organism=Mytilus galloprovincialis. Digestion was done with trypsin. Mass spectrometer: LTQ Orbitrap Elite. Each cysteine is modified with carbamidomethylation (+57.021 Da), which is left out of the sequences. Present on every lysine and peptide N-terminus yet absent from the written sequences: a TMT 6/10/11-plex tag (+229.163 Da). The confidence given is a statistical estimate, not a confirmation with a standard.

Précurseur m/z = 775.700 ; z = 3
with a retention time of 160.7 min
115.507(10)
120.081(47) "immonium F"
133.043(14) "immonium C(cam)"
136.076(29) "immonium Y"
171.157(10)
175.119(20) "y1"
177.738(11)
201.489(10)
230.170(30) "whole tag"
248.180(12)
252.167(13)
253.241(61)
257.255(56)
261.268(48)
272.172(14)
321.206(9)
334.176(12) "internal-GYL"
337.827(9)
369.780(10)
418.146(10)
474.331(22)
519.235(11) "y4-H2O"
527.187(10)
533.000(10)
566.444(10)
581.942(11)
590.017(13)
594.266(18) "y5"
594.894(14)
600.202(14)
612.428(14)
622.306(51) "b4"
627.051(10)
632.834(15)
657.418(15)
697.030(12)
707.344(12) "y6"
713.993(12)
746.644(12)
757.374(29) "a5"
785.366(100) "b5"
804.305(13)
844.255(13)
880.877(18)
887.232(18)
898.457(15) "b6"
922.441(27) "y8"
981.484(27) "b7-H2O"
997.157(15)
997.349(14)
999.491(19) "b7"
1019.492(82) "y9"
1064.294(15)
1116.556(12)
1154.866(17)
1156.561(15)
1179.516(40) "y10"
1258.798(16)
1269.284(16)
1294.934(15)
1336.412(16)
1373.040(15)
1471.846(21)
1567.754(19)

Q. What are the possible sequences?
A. DGYGYLTFCPTNLGTTCR
ID confidence: 99%
Other contenders: none in contention